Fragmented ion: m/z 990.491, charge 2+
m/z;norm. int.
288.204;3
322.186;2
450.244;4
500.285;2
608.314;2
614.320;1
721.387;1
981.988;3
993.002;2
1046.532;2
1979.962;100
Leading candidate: HALGAGTLGDC[+57.0215]EALNPDLR, 0.90
PTMs: carbamidomethylation on C11 | Explained intensity: 97% | Cleavages seen: 7 of 18 | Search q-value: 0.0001 | Protein match: Vitamin B12-dependent ribonucleotide reductase (CCNA_01966, A0A0H3C970) | Position in protein: 558-576 | Order not shown by the fragments: H1-L3, G4-A5, G6-T7, G9-L14, P16-D17, L18-R19
Peak labels:
288.204	y(2)
322.186	b(3)
450.244	b(5)
500.285	y(4)
608.314	b(7)
614.320	y(5)
721.387	b(8)
981.988	parent-NH3 2+
1979.962	parent

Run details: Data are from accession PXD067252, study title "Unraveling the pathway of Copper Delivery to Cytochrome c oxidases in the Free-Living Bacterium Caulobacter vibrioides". Material from Caulobacter vibrioides NA1000 was analysed. Digested with trypsin. Data acquired on timsTOF Pro.